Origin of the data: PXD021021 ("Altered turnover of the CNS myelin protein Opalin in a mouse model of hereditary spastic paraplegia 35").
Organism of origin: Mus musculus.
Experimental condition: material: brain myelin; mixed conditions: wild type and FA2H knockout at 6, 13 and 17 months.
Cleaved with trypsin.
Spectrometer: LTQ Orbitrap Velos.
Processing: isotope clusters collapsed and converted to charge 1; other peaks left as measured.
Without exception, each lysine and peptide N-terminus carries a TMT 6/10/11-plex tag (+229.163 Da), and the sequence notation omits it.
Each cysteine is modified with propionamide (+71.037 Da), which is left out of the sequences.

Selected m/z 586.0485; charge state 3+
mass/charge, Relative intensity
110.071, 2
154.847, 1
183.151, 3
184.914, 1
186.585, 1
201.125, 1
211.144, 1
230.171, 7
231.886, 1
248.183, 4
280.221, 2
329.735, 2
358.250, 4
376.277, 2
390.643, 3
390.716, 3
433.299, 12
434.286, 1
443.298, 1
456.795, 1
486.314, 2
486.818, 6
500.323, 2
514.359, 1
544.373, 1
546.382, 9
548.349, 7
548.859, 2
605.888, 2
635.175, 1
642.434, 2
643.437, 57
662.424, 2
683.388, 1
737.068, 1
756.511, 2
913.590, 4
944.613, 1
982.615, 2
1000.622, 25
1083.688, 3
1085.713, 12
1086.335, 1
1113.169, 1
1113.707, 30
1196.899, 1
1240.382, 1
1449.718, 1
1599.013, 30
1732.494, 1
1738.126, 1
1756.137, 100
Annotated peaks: y1 (376.28), y2 (433.30), y3 (546.38), y4 (643.44), b2^2 (329.74), b3^2 (358.25), b5 (913.59), b6 (1000.62), b7 (1113.71), b8^2 (605.89), b9^2 (662.42), b6-H2O (982.62), b7-H2O^2 (548.35), a7 (1085.71), precursor (1756.14), internal LP-CO (183.15), internal SL (201.13), internal LP (211.14), intact tag (230.17)
Top candidate: KAGPTSLPLGK 0.99
Theoretical neutral mass: 1755.1227 Da | Explained intensity: 77% | Backbone bonds with an ion: 8 of 10 | From protein: Breast carcinoma-amplified sequence 1 homolog (Bcas1, Q80YN3) | Protein's organism: Mus musculus | Measured neutral mass: 1755.124 Da | Specificity: one end was not made by the enzyme | Residues whose order the peaks leave open: K1-A2, P4-T5